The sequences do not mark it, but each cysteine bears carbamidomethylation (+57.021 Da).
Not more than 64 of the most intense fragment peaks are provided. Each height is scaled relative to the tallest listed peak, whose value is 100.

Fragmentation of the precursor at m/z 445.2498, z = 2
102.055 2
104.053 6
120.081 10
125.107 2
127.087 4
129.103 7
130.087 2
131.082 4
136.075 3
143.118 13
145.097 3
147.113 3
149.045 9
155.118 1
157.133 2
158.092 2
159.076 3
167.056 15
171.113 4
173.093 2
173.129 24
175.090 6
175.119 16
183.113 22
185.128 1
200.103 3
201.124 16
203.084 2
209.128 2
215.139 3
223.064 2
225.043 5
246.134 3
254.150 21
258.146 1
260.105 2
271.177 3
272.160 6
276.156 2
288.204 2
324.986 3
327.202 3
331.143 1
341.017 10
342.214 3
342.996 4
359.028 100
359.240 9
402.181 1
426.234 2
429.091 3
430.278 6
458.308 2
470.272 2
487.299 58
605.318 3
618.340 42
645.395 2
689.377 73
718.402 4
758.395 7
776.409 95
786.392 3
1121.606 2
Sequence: ISAMGAAIR
Posterior probability: 0.99
PTMs: none
Error: -0.1 ppm
Intensity explained: 65%
Bonds covered: 8 of 8
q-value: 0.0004
Measured neutral mass: 888.485 Da
Residues whose order the peaks leave open: none
Fragment assignments:
y1	175.119
y2	288.204
y3	359.240
y4	430.278
y5	487.299
y6	618.340
y7	689.377
y8	776.409
b2	201.124
b3	272.160
y1-NH3	158.092
y2-NH3	271.177
y3-NH3	342.214
y5-NH3	470.272
y8-H2O	758.395
b2-H2O	183.113
b3-H2O	254.150
a2	173.129
int SA-CO	131.082
int AI-CO	157.133
int SA	159.076
int AM-CO	175.090
int AI	185.128
int GAA	200.103
int AM	203.084
int AMG	260.105
int AMGA	331.143
M immonium	104.053

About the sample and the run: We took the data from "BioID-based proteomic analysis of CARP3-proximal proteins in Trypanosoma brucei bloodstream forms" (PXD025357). Taxonomy: Trypanosoma brucei. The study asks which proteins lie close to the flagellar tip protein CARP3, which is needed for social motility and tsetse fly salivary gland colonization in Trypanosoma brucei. Sample conditions: material: cells; time: bloodstream form. Protein digestion was performed with trypsin. Analysis was carried out on Q Exactive. Where isotope peaks gave a fragment's charge, it was converted to its singly charged m/z.